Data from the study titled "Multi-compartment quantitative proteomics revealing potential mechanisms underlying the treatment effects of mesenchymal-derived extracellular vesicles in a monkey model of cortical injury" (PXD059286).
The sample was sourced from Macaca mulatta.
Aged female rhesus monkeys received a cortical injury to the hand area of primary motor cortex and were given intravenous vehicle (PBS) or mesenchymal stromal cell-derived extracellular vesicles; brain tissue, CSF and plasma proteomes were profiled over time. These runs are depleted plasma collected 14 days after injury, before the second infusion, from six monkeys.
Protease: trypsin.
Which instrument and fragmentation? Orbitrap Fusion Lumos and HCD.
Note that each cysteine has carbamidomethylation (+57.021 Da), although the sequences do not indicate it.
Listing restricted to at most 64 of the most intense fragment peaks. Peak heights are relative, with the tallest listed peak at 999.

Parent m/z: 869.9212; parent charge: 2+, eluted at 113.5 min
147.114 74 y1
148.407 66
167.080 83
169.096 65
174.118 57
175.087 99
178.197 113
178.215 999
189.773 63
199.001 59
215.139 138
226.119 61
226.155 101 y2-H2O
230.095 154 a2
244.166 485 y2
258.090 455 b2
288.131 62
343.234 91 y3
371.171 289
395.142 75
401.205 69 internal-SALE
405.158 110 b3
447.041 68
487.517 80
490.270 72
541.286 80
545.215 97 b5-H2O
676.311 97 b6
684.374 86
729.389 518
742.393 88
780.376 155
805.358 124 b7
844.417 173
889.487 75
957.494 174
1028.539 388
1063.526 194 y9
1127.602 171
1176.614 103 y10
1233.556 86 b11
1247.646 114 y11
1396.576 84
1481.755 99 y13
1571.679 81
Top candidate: PCFSALELDEAYVPK
Conf.: 99%
Other contenders: none close
Modifications: only the fixed ones
Molecular formula: C79H119N17O25S
Calculated mass: 1737.8284 Da
Share of listed intensity explained: 35%
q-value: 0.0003